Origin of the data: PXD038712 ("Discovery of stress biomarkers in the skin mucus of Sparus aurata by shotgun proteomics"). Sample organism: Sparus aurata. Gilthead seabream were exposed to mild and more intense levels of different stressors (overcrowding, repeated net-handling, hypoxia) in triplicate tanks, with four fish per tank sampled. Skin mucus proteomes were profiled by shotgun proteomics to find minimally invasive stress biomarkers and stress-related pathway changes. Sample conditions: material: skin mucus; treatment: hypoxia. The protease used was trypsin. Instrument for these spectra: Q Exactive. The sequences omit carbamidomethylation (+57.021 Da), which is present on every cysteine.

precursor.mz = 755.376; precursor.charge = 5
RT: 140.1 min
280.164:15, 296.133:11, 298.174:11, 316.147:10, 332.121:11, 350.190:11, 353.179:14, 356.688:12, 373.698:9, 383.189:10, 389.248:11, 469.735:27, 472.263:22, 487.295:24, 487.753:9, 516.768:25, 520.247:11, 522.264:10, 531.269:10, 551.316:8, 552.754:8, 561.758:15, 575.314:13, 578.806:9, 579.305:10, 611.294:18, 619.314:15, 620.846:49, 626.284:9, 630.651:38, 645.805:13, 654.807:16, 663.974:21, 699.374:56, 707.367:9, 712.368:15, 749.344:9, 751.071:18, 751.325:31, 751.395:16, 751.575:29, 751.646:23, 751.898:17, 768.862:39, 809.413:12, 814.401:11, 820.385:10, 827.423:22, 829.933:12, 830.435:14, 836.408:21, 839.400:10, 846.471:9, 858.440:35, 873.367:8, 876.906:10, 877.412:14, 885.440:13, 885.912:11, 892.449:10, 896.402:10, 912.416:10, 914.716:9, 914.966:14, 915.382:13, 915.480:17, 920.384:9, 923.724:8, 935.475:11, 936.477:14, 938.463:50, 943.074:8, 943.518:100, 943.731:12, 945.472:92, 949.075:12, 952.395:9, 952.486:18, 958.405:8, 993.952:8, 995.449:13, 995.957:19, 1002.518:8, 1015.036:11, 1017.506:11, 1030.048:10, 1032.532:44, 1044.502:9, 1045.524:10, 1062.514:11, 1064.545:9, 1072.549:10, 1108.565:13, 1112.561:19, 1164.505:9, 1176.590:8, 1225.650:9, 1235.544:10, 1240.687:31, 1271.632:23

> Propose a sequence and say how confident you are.
SHADSKPSGPSAVSLDFSLPGVEHVYGIPEHADTLR
Match probability: 99%

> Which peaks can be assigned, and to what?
{"280.164": "SLP-H2O internal", "296.133": "b3", "298.174": "SLP internal", "316.147": "SLD internal", "356.688": "y6^2+", "383.189": "PGVE internal", "389.248": "y3", "469.735": "y8^2+", "520.247": "PGVEH internal", "552.754": "b12-H2O^2+", "561.758": "b12^2+", "575.314": "y5", "611.294": "b13^2+", "619.314": "PGVEHV internal", "626.284": "b6", "630.651": "y17^3+", "645.805": "b14-H2O^2+", "654.807": "b14^2+", "712.368": "y6", "768.862": "b16^2+", "876.906": "b18-H2O^2+", "877.412": "b18-H2O^2+ isotope", "885.912": "b18^2+", "938.463": "y8", "945.472": "y17^2+", "1017.506": "y29^3+", "1045.524": "y19^2+", "1108.565": "y10", "1271.632": "y11"}